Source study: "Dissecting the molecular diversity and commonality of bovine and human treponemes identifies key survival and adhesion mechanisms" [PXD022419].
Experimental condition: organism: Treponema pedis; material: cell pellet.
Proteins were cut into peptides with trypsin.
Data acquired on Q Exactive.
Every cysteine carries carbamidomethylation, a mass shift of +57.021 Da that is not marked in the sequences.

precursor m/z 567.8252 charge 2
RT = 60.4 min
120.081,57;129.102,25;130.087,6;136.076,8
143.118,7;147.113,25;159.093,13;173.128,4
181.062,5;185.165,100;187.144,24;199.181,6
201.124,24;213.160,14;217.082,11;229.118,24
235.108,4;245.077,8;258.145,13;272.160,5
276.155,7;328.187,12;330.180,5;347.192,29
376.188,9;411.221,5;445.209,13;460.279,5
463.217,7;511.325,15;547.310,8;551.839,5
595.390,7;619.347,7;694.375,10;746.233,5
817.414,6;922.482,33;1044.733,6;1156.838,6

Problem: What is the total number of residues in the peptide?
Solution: The peptide is 10 residues long.

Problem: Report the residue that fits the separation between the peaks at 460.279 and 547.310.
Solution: The gap comes to 87.031. The residue that fits is serine (S), residue mass 87.032.

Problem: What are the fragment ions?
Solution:
| m/z | ion |
|---|---|
| 120.081 | immonium F |
| 129.102 | y1-H2O |
| 130.087 | y1-NH3 |
| 147.113 | y1 |
| 173.128 | internal-SL-CO |
| 185.165 | a2 |
| 201.124 | internal-SL |
| 213.160 | b2 |
| 229.118 | internal-ID |
| 235.108 | internal-FS |
| 258.145 | y2-H2O |
| 272.160 | internal-SLA |
| 276.155 | y2 |
| 328.187 | b3 |
| 347.192 | y3 |
| 376.188 | internal-DLF |
| 460.279 | y4 |
| 463.217 | internal-DLFS |
| 547.310 | y5 |
| 694.375 | y6 |
| 922.482 | y8 |

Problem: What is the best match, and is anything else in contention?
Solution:
  VIDLFSLAEK (confidence 99%)

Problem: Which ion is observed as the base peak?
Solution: The peak at m/z 185.165 is a2: the first 2 residues (VI), charge 1+, minus CO.

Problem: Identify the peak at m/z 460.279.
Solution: At m/z 460.279: y4, corresponding to the last 4 residues (LAEK), charge 1+.

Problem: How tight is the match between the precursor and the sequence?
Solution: With a calculated m/z of 567.8239, the error comes to +2.3 ppm.

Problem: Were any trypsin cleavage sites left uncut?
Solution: None present.